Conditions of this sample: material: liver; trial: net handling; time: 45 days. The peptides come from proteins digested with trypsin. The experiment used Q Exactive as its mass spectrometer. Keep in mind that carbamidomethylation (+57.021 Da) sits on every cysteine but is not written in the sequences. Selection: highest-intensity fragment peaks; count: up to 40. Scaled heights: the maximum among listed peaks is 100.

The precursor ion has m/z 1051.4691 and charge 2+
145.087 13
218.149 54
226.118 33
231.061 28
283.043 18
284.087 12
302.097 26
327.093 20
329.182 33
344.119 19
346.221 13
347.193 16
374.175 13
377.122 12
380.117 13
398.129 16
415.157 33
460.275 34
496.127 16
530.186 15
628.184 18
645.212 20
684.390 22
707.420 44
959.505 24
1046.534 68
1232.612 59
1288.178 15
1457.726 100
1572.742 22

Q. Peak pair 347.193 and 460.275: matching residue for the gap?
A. The gap equals 113.082 and corresponds to leucine or isoleucine (L/I), which has a residue mass of 113.084.

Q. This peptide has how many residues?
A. It has 18 residues.

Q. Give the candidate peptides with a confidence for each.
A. DDANNDPQWSEEQLLEAK
Certainty: 0.99

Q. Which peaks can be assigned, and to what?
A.
m/z 218.149: y2
m/z 226.118: internal PQ
m/z 231.061: b2
m/z 284.087: b3-H2O
m/z 302.097: b3
m/z 329.182: y3-H2O
m/z 344.119: internal NND
m/z 347.193: y3
m/z 398.129: b4-H2O
m/z 415.157: internal DANN
m/z 460.275: y4
m/z 530.186: b5
m/z 628.184: b6-NH3
m/z 645.212: b6
m/z 684.390: y6-NH3
m/z 959.505: y8
m/z 1046.534: y9
m/z 1232.612: y10
m/z 1457.726: y12
m/z 1572.742: y13